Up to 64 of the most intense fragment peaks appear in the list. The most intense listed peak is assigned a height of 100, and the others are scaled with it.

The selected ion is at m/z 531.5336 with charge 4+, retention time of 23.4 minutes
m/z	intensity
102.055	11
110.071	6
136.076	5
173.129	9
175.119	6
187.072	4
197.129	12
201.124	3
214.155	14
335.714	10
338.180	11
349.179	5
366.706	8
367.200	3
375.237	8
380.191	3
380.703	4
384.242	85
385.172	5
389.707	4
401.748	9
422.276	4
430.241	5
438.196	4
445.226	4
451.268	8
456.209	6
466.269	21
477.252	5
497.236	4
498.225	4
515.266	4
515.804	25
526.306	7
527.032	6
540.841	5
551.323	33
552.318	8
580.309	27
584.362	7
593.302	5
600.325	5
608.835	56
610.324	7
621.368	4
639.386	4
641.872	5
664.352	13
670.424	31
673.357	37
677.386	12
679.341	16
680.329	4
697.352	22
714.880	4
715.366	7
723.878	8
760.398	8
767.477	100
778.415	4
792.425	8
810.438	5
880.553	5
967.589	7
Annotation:
102.055 imm E
110.071 imm H
173.129 a2
175.119 y1
187.072 int. DA
201.124 b2
338.180 b3
380.191 int. HIE
380.703 b7-H2O(2+)
389.707 b7(2+)
401.748 y6(2+)
445.226 b8-H2O(2+)
451.268 b4
466.269 y7(2+)
515.804 y8(2+)
527.032 p-H2O(4+)
551.323 y9(2+)
580.309 b5
600.325 y10-NH3(2+)
608.835 y10(2+)
664.352 y11-H2O(2+)
673.357 y11(2+)
714.880 y12-H2O(2+)
715.366 y12-NH3(2+)
723.878 y12(2+)
760.398 b7-H2O
778.415 b7
Suggested sequence: SLHIEPTEDAVETLRKER
How sure: confident
Modifications: none; Formula: C90H151N27O32; Calculated monoisotopic mass: 2122.1018 Da; Intensity explained: 43%; Bond coverage: 12 of 17; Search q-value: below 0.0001; Protein match: PA14 domain-containing protein (Amuc_1246, B2URI6); Location: 2-19; Neutral mass: 2122.105 Da; Residues the ladder does not order: S1-L2, T13-E17

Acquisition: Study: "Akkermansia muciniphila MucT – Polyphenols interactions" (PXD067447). The sample was taken from Akkermansia muciniphila ATCC BAA-835. Recorded for this sample: strain: MucT (ATCC BAA-835); material: cells; medium: basal medium; treatment: vehicle control; time: 21 h. Cleavage enzyme: trypsin. Instrument used: Orbitrap Exploris 480. Fragmentation used: HCD.